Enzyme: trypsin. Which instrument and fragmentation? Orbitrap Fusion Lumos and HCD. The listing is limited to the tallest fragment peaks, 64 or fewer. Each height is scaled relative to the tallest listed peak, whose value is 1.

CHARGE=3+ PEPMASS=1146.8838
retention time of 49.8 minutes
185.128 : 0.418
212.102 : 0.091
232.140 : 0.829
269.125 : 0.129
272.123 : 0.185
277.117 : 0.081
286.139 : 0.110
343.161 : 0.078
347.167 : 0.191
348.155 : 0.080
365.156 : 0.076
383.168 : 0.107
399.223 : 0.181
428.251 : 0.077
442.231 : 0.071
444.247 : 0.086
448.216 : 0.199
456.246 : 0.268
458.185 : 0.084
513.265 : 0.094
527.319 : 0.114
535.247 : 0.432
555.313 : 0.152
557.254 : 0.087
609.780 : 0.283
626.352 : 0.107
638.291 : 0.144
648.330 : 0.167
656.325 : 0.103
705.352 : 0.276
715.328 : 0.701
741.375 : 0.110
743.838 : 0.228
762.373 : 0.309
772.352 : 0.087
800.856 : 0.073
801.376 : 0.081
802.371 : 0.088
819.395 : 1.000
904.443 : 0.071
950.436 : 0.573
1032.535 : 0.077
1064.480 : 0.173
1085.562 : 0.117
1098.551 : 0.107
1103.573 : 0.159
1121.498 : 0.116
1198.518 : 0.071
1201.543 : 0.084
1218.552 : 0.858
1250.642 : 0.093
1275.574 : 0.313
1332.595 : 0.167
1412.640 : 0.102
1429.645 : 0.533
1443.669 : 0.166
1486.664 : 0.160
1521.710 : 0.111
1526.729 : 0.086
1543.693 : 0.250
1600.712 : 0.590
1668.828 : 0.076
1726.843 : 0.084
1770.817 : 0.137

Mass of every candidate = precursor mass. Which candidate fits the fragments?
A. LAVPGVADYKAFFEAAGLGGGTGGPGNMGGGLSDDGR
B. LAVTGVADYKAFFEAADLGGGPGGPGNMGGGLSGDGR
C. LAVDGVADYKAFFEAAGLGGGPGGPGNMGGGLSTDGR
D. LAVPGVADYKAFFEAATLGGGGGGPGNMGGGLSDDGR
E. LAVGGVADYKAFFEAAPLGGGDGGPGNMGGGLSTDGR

Result: C, LAVDGVADYKAFFEAAGLGGGPGGPGNMGGGLSTDGR. Matched b and y ions: 3 for A, 3 for B, 36 for C, 3 for D and 17 for E.

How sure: 99%
Assigned peaks:
mz,ion
232.140,y2+
347.167,y3+
448.216,y4+
535.247,y5+
648.330,y6+
705.352,y7+
762.373,y8+
819.395,y9+
950.436,y10+
1064.480,y11+
1121.498,y12+
1218.552,y13+
609.780,y13++
1275.574,y14+
638.291,y14++
1332.595,y15+
1429.645,y16+
715.328,y16++
1486.664,y17+
743.838,y17++
1543.693,y18+
772.352,y18++
1600.712,y19+
800.856,y19++
1770.817,y21+
185.128,b2+
399.223,b4+
456.246,b5+
555.313,b6+
626.352,b7+
741.375,b8+
904.443,b9+
1032.535,b10+
1103.573,b11+
1250.642,b12+
1668.828,b16+
801.376,y9-H2O+
802.371,y9-NH3+
1085.562,b11-H2O+
428.251,a5+
527.319,a6+
212.102,internal GGP
269.125,internal PGN
272.123,internal VDG
277.117,internal FE
286.139,internal AVD
343.161,internal AVDG
348.155,internal FEA